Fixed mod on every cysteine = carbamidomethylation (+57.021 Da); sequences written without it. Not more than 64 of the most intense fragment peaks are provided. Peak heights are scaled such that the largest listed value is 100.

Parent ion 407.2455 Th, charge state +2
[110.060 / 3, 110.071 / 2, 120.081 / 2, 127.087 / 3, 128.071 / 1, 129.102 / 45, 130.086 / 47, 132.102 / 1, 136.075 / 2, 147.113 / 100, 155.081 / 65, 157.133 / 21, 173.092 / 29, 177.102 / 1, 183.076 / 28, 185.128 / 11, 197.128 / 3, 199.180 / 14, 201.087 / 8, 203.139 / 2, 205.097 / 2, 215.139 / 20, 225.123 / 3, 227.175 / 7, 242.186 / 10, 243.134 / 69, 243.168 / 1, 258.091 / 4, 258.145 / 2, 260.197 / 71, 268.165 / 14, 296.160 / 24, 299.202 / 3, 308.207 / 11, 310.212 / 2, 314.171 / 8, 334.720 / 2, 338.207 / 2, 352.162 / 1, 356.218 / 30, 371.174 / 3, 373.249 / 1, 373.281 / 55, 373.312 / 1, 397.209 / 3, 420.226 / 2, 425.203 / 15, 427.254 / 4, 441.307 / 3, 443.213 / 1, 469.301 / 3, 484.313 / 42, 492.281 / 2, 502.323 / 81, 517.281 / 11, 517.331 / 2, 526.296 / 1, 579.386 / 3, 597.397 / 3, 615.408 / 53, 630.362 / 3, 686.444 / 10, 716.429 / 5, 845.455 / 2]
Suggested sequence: PGAASGLIK - 98%
Formula: C36H64N10O11
Share of listed intensity explained: 41%
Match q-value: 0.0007
Organism: Bos taurus
Precursor neutral mass: 812.476 Da
Cleavage: one end was not made by the enzyme
Order not fixed by the main ion series: S5-G6
Annotation: 147.113 = y1+, 260.197 = y2+, 155.081 = b2+, 373.281 = y3+, 130.086 = y1-NH3+, 129.102 = y1-H2O+, 242.186 = y2-H2O+, 716.429 = y8+, 127.087 = a2+, 258.145 = internal-SGL, 517.331 = y5+, 243.168 = y2-NH3+

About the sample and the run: This one is from Bos taurus. Experimental condition: material: rod outer segment membranes. Digestion was done with trypsin. Note that the data were acquired on Orbitrap Exploris 480 with HCD fragmentation.